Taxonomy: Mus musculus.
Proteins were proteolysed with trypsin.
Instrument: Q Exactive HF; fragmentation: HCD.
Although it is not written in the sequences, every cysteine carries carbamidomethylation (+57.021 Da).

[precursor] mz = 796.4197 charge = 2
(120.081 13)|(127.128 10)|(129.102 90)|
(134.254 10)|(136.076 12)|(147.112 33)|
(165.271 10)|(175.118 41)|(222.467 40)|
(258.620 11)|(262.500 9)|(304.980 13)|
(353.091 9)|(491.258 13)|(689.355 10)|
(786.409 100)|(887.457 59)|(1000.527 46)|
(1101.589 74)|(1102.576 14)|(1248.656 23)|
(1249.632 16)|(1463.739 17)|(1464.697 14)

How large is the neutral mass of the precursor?
(m/z − 1.00728) × 2 = 1590.825 Da.

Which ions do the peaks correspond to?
{"y7": 786.409, "y10": 1101.589, "y8": 887.457, "y9": 1000.527, "y1": 175.118, "y11": 1248.656, "y13": 1463.739, "b4": 491.258, "immonium F": 120.081, "y6": 689.355}

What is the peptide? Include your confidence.
KSQFTITPGSEQIR
Confidence in the match: 0.99

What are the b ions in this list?
b4.

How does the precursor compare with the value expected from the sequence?
We calculate m/z 796.4256, so the error is -7.4 ppm.

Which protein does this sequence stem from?
Aconitate hydratase, mitochondrial (Aco2, Q99KI0), residues 411 to 424.

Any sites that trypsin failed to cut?
The enzyme failed to cut after K1, giving a count of 1.